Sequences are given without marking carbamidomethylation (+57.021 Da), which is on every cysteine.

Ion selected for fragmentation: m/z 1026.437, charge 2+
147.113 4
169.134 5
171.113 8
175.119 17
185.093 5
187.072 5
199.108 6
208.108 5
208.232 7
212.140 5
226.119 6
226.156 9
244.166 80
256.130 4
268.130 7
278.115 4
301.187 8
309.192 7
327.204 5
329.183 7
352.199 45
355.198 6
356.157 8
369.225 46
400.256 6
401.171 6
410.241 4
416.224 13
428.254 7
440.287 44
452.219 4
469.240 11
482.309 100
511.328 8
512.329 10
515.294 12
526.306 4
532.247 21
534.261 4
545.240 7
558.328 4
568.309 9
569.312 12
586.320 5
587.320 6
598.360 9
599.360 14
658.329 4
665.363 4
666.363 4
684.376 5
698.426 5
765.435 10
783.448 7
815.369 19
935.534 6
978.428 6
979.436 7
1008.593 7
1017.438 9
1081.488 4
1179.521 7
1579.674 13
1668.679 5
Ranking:
  QPSAPQSCDSYGGSDVPSGR (confidence 90%)
Calculated mass: 2050.8650 Da
Bond coverage: 6 of 19
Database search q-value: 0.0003
Protein match: non-specific serine/threonine protein kinase (WNK2, A0ABI7X287)
Protein positions: 1077-1096
Measured neutral mass: 2050.859 Da
Assignments:
175.12: y1
416.22: y4
515.29: y5
1081.49: y11
1668.68: y16
226.12: b2
532.25: y11-H2O 2+
208.11: b2-H2O
1017.44: parent-H2O 2+

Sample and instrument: In terms of species, the sample is from Felis catus. Recorded for this sample: material: brain tissue; health: healthy. The protease here was trypsin. The instrument was Q Exactive HF, and the fragmentation method was HCD.